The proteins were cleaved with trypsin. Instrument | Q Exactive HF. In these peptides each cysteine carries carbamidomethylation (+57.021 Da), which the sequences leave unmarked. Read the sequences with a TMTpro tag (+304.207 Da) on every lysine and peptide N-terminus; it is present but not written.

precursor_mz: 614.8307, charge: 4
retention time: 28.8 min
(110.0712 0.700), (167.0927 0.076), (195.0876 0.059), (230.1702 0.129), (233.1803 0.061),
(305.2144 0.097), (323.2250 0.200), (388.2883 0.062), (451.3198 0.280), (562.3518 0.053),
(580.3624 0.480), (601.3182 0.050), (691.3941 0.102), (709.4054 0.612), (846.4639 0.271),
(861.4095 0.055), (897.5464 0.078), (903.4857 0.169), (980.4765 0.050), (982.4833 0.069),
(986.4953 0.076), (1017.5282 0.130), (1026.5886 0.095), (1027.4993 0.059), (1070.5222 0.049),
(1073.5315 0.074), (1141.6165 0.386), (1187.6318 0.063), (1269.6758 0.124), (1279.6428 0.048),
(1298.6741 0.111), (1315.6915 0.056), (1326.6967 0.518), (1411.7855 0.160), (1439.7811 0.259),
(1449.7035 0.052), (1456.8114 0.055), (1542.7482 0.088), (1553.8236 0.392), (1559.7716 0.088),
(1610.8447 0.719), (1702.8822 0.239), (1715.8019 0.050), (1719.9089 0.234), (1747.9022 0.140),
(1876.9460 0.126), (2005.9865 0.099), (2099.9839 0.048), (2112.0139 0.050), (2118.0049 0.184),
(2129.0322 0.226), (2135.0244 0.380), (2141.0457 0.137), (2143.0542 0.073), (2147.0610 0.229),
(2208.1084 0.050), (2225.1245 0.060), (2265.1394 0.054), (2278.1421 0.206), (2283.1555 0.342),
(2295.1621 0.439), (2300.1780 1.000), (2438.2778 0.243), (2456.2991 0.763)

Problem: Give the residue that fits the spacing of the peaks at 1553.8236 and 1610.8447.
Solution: The spacing of 57.0211 matches glycine (G), whose residue mass is 57.0215.

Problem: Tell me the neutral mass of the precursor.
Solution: 2455.294 Da, which is the difference m/z − 1.00728 multiplied by 4.

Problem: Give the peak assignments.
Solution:
m/z 451.3198: y1
m/z 580.3624: y2
m/z 709.4054: y3
m/z 846.4639: y4
m/z 903.4857: y5
m/z 1017.5282: y6
m/z 1187.6318: y8
m/z 1315.6915: y9
m/z 1559.7716: y11
m/z 897.5464: b2
m/z 1026.5886: b3
m/z 1141.6165: b4
m/z 1269.6758: b5
m/z 1326.6967: b6
m/z 1439.7811: b7
m/z 1553.8236: b8
m/z 1610.8447: b9
m/z 1747.9022: b10
m/z 1876.9460: b11
m/z 2005.9865: b12
m/z 562.3518: y2-18
m/z 691.3941: y3-18
m/z 1298.6741: y9-17
m/z 1542.7482: y11-17
m/z 1411.7855: a7
m/z 1719.9089: a10
m/z 2456.2991: parent
m/z 167.0927: internal-GH-28
m/z 195.0876: internal-GH
m/z 110.0712: H immonium
m/z 305.2144: whole tag

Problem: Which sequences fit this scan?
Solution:
1) CKEDQGLNGHEEK - 0.99

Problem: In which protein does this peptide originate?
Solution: Poly(A) binding protein interacting protein 2B (Paip2b, A0ABK0LLW1), residues 28 to 40.

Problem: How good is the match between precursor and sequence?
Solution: By calculation the m/z is 614.8310, which means an error of -0.4 ppm.

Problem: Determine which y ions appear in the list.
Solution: y1, y2, y3, y4, y5, y6, y8, y9 and y11.